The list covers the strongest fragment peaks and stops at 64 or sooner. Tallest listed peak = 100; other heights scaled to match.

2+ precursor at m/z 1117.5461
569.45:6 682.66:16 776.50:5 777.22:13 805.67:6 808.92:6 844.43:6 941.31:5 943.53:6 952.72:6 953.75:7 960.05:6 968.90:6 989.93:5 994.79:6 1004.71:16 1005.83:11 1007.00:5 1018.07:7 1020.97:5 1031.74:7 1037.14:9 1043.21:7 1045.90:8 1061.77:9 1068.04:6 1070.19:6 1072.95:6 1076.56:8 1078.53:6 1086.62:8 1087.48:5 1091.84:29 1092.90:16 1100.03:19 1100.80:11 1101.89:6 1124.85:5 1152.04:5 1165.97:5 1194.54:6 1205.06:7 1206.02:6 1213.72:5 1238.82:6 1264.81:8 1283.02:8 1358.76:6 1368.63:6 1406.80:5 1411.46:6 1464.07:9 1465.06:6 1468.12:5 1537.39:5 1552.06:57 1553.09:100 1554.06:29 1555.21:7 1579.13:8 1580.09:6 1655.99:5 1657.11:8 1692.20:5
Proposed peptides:
#1 DEANLLDGSDISPVVELYER (0.90)
Modified residues: none | Calculated mass: 2233.0750 Da | Explained intensity: 19% | Bonds covered: 6 of 19 | Precursor neutral mass: 2233.078 Da | Order taken from the database: D1-L5, G8-D10, P13-R20
Matched peaks:
- 1004.71: y8
- 1091.84: y9
- 1205.06: y10
- 1464.07: y13
- 1579.13: y14
- 1692.20: y15
- 1213.72: b12-NH3
- 1005.83: y8 isotope
- 1092.90: y9 isotope
- 1206.02: y10 isotope
- 1465.06: y13 isotope
- 1580.09: y14 isotope

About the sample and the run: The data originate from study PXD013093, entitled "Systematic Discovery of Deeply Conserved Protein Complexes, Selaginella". In terms of species, the sample is from Selaginella moellendorffii. Native extract in Tris/NaCl/NP40 buffer; SEC or triple-column ion exchange (PolyWax, PolyWax, PolyCAT) HPLC fractionation; SP3 or ultrafiltration buffer exchange, reduction/alkylation, trypsin digest, C18 desalting; 75 min data-dependent LC-MS/MS on Orbitrap Fusion/Lumos. The sample: run type: fraction series; material: green tissue; extract: native protein extract, size exclusion chromatography; fraction: SEC fraction 05. Digestion of the proteins employed trypsin. Source instrument: Orbitrap Fusion Lumos. MS2 resolution: low (0.5 m/z tolerance).